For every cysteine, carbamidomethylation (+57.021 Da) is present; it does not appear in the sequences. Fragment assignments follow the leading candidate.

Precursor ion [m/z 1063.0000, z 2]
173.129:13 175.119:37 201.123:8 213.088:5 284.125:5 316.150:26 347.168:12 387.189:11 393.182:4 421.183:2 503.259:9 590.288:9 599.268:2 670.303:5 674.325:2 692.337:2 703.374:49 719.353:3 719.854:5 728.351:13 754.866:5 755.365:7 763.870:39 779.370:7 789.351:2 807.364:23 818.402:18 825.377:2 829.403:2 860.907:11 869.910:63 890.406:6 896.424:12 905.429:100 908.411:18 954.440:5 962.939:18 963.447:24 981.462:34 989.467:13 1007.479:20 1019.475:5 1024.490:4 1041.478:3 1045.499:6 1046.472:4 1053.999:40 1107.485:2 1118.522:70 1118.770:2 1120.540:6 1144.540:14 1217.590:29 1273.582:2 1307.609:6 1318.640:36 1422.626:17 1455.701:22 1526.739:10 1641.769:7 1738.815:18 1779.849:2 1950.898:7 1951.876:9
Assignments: y(1) at 175.119, y(3) at 347.168, y(5) at 503.259, y(6) at 590.288, y(7) at 703.374, y(8) at 818.402, y(9) at 981.462, y(10) at 1118.522, y(11) at 1217.590, y(12) at 1318.640, y(13) at 1455.701, y(13)(2+) at 728.351, y(14) at 1526.739, y(14)(2+) at 763.870, y(15) at 1641.769, y(16) at 1738.815, y(16)(2+) at 869.910, y(17)(2+) at 905.429, y(18)(2+) at 962.939, y(19)(2+) at 1019.475, b(2) at 201.123, b(3) at 316.150, b(4) at 387.189, b(6) at 599.268, b(7) at 670.303, b(8) at 807.364, b(9) at 908.411, b(10) at 1007.479, b(11) at 1144.540, b(12) at 1307.609, b(13) at 1422.626, b(19) at 1950.898, y(9)-H2O at 963.447, y(13)-H2O(2+) at 719.353, y(14)-H2O(2+) at 754.866, y(14)-NH3(2+) at 755.365, y(16)-H2O(2+) at 860.907, y(17)-H2O(2+) at 896.424, y(18)-NH3(2+) at 954.440, b(8)-H2O at 789.351, b(9)-H2O at 890.406, b(10)-H2O at 989.467, a(2) at 173.129, a(8) at 779.370, precursor-H2O(2+) at 1053.999, int. PD at 213.088, int. DAP at 284.125, int. PDAH at 421.183
Sequences that fit:
1. SIDAPDAHTVHYDLSGVGDR, 99%
Mods: none
Formula: C90H137N27O33
Precursor error: -0.8 ppm
Matched intensity: 94%
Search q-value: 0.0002
Protein match: ABC transporter substrate-binding protein (F7D13_10320, A0ABX6ER32)
Measured neutral mass: 2123.985 Da
Order not shown by the fragments: G16-V17, G18-D19

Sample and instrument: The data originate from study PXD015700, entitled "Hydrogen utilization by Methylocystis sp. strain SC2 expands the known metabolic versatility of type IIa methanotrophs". The origin of the sample is Methylocystis hydrogenophila. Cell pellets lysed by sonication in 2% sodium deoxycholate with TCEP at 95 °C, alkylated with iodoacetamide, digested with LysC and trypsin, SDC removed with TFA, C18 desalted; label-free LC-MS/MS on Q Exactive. Conditions of this sample: strain: SC2; material: cells. The proteins underwent trypsin digestion. Run on Q Exactive.